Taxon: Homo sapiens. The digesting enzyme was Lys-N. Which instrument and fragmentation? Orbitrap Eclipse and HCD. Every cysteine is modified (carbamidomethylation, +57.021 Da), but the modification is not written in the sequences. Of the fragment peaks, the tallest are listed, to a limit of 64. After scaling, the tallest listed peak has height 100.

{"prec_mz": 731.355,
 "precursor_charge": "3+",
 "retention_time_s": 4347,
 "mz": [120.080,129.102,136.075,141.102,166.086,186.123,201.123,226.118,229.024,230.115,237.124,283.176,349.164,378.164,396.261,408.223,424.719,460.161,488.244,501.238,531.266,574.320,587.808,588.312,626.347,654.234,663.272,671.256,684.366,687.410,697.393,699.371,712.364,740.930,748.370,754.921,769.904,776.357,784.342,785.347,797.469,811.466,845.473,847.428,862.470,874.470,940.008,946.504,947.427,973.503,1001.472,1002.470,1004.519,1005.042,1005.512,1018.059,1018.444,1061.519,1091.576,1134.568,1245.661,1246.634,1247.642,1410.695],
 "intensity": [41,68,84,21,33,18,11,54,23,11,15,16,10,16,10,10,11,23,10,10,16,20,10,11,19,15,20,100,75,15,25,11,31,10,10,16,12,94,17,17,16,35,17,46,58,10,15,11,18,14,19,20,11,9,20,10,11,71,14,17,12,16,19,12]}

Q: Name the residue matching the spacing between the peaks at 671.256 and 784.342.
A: The spacing of 113.086 matches leucine or isoleucine (L/I), whose residue mass is 113.084.

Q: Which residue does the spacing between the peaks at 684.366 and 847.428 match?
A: A difference of 163.062 is observed; it matches tyrosine (Y), residue mass 163.063.

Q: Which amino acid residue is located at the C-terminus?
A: G, glycine.

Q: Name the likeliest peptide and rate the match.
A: KGSSGAPVYVDLAYIPNHCSG (prob. 0.99)

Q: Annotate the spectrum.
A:
mz,ion
136.08,immonium Y
186.12,b2
226.12,internal GAP
349.16,internal PNH
378.16,internal YVD
460.16,y4
488.24,b6
531.27,b11++
587.81,b12++
588.31,b12++ isotope
654.23,y6-NH3
671.26,y6
684.37,b8
784.34,y7
785.35,y7 isotope
847.43,b9
946.50,b10
1018.44,y9
1061.52,b11
1245.66,b13
Likely co-fragmented peptide: KM(ox)ADSGGLPQVTQPGKLTEAF (3+), giving y1 166.09, y2 237.12, b7 663.27, b8 776.36, y8 862.47, b10 1001.47, y10 1091.58